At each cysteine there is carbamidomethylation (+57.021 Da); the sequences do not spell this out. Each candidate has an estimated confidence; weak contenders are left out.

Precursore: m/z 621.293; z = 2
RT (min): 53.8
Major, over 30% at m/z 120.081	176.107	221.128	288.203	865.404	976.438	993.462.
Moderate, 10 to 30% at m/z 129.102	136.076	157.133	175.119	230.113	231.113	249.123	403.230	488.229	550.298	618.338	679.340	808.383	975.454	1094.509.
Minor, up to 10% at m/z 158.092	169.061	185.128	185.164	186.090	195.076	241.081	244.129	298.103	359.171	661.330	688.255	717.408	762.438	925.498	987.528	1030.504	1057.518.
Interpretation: FTQGEEFDLR 99%
Backbone bonds with an ion: 9 of 9 | Taxon: Fervidobacterium pennivorans | Precursor neutral mass: 1240.571 Da
Annotated peaks:
ion	m/z
F immonium	120.08
y1-NH3	158.09
y1	175.12
a2	221.13
internal TQ	230.11
b2-H2O	231.11
b2	249.12
y2	288.20
b3-H2O	359.17
y3	403.23
y8-H2O^2	488.23
y4	550.30
y5-H2O	661.33
y5	679.34
y6	808.38
y7	865.40
y8-H2O	975.45
y8-NH3	976.44
y8	993.46
y9	1094.51

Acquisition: Sample: Fervidobacterium pennivorans DSM 9078. Sample details: strain: DSM 9078; genome: CP003260. The digesting enzyme was trypsin. What were the spectra measured on? Orbitrap Exploris 480.